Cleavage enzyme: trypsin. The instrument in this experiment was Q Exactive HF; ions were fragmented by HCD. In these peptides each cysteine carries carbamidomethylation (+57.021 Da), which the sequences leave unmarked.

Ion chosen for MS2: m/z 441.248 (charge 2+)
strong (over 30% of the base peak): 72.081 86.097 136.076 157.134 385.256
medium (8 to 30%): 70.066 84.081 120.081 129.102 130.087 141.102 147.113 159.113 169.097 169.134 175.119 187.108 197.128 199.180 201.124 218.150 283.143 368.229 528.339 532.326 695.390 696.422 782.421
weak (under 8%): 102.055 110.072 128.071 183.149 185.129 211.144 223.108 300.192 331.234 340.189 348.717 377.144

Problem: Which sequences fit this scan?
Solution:
  VSYFPIR (99%)

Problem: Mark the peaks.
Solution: immonium P = 70.066, immonium V = 72.081, immonium L/I = 86.097, immonium F = 120.081, immonium Y = 136.076, a2 = 159.113, b2-H2O = 169.097, y1 = 175.119, PI-CO internal = 183.149, b2 = 187.108, PI internal = 211.144, y3-NH3 = 368.229, y3 = 385.256, y4 = 532.326, y5 = 695.390, y6 = 782.421

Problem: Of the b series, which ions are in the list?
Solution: b2.

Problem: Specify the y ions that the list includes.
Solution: y1, y3, y4, y5 and y6.